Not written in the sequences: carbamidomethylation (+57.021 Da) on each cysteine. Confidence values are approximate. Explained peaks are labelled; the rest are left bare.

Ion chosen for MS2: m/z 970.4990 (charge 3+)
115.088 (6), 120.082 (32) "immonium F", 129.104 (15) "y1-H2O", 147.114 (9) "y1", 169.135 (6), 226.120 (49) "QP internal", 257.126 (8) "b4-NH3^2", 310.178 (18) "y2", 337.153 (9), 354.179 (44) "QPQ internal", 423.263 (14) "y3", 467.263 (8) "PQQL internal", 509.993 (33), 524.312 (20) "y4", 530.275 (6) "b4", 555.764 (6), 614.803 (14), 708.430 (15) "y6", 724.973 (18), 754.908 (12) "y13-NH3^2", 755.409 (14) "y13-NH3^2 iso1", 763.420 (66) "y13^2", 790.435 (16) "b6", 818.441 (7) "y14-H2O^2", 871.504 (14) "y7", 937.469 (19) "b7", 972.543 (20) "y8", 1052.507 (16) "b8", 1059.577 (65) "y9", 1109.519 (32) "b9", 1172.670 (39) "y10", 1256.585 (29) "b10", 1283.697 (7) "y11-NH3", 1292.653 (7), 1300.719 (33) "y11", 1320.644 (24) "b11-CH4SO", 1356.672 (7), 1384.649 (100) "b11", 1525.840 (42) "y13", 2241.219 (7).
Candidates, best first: {"LMERFLM(ox)DGFQPQQLSTYALTLYK": "near certain"}
Mods: oxidation on M7
Calculated monoisotopic mass: 2908.4503 Da
Error: +8.5 ppm
Observed mass: 2908.475 Da
Residues whose order the peaks leave open: L1-R4, F5-L6, P12-Q13, A19-L20

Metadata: The sample under study is from Homo sapiens. Digest: trypsin. MS/MS fragmentation: HCD.